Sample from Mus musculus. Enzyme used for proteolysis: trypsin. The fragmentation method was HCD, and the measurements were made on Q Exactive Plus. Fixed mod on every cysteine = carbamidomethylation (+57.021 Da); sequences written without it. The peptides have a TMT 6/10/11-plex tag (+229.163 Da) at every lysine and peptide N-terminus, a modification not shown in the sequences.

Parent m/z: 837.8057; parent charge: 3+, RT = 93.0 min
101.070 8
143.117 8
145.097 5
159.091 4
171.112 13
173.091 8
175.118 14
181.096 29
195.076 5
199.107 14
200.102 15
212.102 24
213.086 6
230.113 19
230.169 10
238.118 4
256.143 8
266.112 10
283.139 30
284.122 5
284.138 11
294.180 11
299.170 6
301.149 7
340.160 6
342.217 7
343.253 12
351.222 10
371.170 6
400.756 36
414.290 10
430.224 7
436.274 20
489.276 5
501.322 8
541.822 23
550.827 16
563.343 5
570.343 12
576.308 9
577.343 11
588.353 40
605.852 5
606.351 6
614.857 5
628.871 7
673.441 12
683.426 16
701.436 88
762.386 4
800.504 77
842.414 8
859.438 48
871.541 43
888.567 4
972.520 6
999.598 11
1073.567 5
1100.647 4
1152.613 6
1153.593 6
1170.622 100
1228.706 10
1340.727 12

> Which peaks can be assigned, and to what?
  101.07 imm Q
  143.12 VA-CO internal
  145.10 TA-CO internal
  159.09 imm W
  171.11 VA internal
  173.09 TA internal
  175.12 y1
  181.10 PT-H2O internal
  199.11 PT internal
  200.10 AQ internal
  212.10 QT-H2O internal
  230.11 QT internal
  230.17 cleaved tag
  256.14 PW-CO internal
  283.14 AQT-H2O internal
  284.14 PW internal
  299.17 VAQ internal
  301.15 AQT internal
  343.25 b1
  371.17 PWS internal
  414.29 b2
  430.22 y8++
  489.28 y5
  501.32 b3
  570.34 b4-H2O
  576.31 y6
  588.35 b4
  673.44 a5
  683.43 b5-H2O
  701.44 b5
  762.39 y7
  800.50 b6
  842.41 y8-NH3
  859.44 y8
  871.54 b7
  972.52 y9
  999.60 b8
  1073.57 y10
  1100.65 b9
  1152.61 y11-H2O
  1153.59 y11-NH3
  1170.62 y11
  1228.71 b11
  1340.73 y13

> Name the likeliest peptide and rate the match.
IASSIVAQTAGIPTLPWSGSGLR, probability 0.99